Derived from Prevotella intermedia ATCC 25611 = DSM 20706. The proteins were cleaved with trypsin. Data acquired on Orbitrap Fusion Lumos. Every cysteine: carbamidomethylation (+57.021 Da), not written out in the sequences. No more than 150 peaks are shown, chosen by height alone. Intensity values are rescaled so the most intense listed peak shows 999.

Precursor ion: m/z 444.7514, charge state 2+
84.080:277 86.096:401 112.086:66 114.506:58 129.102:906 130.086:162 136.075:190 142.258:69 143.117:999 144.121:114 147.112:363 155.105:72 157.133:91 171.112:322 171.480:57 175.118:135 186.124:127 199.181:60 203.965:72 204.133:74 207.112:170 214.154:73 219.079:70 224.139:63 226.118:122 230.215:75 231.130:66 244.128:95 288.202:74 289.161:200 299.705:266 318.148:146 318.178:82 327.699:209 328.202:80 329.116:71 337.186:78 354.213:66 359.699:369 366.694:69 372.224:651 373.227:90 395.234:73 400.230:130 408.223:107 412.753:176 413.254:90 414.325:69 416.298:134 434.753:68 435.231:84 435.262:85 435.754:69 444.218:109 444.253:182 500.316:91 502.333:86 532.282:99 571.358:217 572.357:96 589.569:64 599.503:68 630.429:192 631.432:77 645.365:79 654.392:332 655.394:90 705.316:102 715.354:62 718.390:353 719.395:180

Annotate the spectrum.
| m/z | ion |
|---|---|
| 143.117 | a2 |
| 129.102 | y1-H2O |
| 372.224 | y3 |
| 86.096 | imm. L/I |
| 359.699 | y6++ |
| 147.112 | y1 |
| 718.390 | y6 |
| 654.392 | y6-CH4SO |
| 171.112 | b2 |
| 84.080 | imm. K-NH3 |
| 571.358 | y5 |
| 327.699 | y6-CH4SO++ |
| 719.395 | y6 isotope |
| 412.753 | parent-CH4SO++ |
| 130.086 | y1-NH3 |
| 318.148 | b3 |
| 226.118 | int(PQ) |
| 144.121 | a2 isotope |
| 572.357 | y5 isotope |
| 500.316 | y4 |
| 413.254 | parent-CH4SO++ isotope |
| 655.394 | y6-CH4SO isotope |
| 373.227 | y3 isotope |
| 328.202 | y6-CH4SO++ isotope |
| 219.079 | int(M[Oxidation]A) |
| 354.213 | y3-H2O |

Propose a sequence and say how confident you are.
* GLM[Oxidation]AKPQK 99%

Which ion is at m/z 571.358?
For m/z 571.358, the assignment is y5: the last 5 residues (AKPQK), charge 1+.

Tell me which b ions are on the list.
b2 and b3.

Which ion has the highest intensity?
The ion a2 gives the peak at m/z 143.117; it corresponds to the first 2 residues (GL), charge 1+, minus CO.

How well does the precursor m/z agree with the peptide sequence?
The error is -1.8 ppm, given a calculated m/z of 444.7522.